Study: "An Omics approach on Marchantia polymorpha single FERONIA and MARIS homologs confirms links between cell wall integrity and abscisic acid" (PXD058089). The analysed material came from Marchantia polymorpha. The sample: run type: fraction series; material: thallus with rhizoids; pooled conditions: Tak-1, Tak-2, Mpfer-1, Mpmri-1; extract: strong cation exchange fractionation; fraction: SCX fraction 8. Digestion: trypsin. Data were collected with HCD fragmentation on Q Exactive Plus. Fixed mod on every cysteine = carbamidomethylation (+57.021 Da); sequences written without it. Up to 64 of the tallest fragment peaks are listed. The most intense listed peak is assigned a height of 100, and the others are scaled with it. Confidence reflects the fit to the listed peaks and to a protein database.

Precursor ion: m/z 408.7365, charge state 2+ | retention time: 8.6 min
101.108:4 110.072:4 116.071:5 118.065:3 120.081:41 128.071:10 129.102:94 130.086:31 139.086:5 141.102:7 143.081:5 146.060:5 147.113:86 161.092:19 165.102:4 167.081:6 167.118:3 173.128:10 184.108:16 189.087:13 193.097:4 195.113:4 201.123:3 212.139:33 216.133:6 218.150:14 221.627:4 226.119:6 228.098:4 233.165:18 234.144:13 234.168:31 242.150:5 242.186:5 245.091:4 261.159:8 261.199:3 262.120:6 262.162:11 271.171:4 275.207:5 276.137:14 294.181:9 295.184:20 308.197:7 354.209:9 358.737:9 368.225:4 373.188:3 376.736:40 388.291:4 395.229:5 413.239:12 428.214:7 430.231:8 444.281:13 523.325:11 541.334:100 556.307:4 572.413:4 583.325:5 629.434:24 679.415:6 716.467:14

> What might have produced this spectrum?
M[+15.9949]KPPLSK [99%]

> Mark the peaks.
imm K 101.108, y1-H2O 129.102, y1-NH3 130.086, y1 147.113, b2-CH4SO 212.139, y2-H2O 216.133, y2 234.144, y5-H2O++ 262.162, y5++ 271.171, b2 276.137, internal-PPL 308.197, b3 373.188, precursor-CH4SO++ 376.736, internal-PPLS 395.229, y4 444.281, y5-H2O 523.325, y5 541.334, b5 583.325

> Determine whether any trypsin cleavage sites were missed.
No.